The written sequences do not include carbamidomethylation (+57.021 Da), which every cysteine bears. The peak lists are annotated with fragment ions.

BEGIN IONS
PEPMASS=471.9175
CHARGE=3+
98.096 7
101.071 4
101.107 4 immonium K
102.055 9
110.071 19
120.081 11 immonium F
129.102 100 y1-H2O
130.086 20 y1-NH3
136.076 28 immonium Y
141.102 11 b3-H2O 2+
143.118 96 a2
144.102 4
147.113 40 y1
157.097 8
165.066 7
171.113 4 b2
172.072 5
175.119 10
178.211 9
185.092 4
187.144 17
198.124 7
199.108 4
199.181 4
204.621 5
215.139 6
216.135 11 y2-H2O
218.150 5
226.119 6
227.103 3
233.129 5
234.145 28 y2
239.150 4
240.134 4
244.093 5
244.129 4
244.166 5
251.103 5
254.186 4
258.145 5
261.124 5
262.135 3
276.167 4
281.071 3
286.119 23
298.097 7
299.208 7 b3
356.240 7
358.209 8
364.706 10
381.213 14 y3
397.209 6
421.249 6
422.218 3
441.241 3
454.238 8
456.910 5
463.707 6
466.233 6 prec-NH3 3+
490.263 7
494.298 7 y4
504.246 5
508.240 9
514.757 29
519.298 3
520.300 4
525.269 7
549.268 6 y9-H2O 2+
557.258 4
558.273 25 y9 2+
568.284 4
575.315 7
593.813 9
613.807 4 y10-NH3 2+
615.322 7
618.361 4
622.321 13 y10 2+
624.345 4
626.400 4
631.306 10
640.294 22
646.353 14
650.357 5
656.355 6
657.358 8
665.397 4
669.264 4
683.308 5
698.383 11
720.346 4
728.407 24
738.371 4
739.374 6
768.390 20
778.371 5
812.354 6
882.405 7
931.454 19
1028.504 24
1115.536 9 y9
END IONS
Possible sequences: {"GIKIDYN(+0.98)N(+0.98)IFSK": 0.65, "GIKIDYN(+0.98)NIFSK at M+1": 0.10, "GIKIDYNN(+0.98)IFSK at M+1": 0.10}

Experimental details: Organism: Borreliella burgdorferi. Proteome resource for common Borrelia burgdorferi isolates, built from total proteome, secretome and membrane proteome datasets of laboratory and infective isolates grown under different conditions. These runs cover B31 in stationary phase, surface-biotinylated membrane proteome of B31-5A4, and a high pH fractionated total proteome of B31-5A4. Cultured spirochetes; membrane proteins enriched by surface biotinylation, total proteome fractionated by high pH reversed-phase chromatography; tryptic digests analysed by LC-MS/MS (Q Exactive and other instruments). Recorded for this sample: run type: fraction series; strain: B31-5A4; extract: total proteome, high pH reversed-phase fractionation; fraction: fraction 9.